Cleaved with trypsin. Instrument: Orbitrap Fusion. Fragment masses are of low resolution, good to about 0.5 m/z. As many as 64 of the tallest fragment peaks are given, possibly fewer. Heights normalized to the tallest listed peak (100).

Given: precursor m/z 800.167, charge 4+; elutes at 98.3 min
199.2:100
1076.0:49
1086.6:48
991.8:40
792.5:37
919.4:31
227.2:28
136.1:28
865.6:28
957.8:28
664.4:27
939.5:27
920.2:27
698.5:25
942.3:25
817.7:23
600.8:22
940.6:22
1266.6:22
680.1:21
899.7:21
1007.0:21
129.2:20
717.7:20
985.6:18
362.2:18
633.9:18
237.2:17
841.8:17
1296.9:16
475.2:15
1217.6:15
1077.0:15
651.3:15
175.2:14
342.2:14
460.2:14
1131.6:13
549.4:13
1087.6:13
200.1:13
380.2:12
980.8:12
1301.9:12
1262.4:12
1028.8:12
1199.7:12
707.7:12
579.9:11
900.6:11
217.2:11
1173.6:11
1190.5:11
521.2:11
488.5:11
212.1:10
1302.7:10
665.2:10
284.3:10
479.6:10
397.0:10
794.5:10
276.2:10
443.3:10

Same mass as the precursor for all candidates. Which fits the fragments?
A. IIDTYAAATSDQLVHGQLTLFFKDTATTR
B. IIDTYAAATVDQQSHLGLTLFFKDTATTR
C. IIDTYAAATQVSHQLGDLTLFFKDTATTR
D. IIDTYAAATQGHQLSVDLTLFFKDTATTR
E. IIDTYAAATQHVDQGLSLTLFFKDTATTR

E. Counting the matched b and y ions gives 22 for A, 22 for B, 23 for C, 24 for D and 26 for E.

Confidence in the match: secure, 99%
What each peak is:
immonium Y	136.1
y1+	175.2
a2+	199.2
b2+	227.2
y2+	276.2
b3+	342.2
b4+	443.3
y5+	549.4
y6+	664.4
y19+++	717.7
y7+	792.5
y22+++	817.7
y25+++	919.4
y8+	939.5
y17++	957.8
y18++	1007.0
y19++	1076.0
y9+	1086.6
y9+ 13C	1087.6
y10+	1199.7
b12-H2O+	1266.6
y24++	1296.9